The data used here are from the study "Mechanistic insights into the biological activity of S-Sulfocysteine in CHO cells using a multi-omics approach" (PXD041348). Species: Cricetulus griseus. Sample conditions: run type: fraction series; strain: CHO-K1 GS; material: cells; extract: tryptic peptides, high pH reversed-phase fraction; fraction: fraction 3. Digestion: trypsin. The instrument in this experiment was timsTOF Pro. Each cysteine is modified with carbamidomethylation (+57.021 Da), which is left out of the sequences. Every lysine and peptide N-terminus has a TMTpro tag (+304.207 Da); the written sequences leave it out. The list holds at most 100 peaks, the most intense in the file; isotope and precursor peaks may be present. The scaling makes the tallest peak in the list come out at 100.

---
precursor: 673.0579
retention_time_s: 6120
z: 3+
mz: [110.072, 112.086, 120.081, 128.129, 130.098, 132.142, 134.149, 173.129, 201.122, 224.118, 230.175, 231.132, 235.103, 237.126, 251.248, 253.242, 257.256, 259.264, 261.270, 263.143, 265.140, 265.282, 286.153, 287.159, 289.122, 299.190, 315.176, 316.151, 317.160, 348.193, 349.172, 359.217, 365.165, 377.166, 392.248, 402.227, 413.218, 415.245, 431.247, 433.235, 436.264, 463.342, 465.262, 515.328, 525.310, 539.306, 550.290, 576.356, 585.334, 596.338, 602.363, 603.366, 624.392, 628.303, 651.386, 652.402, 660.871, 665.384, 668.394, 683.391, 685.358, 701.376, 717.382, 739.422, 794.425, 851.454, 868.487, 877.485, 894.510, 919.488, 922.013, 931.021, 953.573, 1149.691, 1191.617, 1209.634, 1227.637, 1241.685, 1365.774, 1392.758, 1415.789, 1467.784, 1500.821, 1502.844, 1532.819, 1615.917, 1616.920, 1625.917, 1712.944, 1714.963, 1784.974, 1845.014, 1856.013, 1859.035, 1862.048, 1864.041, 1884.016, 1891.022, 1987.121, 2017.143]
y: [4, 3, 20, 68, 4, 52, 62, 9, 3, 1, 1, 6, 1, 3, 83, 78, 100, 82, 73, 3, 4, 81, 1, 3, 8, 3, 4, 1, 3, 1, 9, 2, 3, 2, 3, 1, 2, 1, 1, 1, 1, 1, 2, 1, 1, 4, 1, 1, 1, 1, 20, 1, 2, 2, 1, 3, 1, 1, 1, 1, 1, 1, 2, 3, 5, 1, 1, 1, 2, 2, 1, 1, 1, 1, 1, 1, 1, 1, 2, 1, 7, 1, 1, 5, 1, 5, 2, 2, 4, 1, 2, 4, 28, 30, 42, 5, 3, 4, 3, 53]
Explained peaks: reporter ion = 128.129; reporter ion = 134.149; parent = 2017.143; reporter ion = 132.142; y5 = 602.363; Imm-F = 120.081; b7 = 1415.789; b8 = 1502.844; b9 = 1615.917; b2 = 539.306; b3 = 652.402; b1 = 392.248; Imm-R-NH3 = 112.086; b4 = 739.422; y6 = 717.382; b9 iso1 = 1616.920; y9 = 1365.774; y11 = 1625.917; a3 = 624.392; y4 = 515.328; y7 = 1149.691; b10 = 1714.963; b5 = 868.487; b11^2+ = 922.013; y2-NH3 = 286.153; y5-NH3 = 585.334; y5 iso1 = 603.366; y9^2+ = 683.391
Rank 1: SFLSEKDSLVQR, 90%
PTMs: only the fixed ones | Theoretical neutral mass: 2016.1501 Da | Measured neutral mass: 2016.152 Da | Residues whose order the peaks leave open: none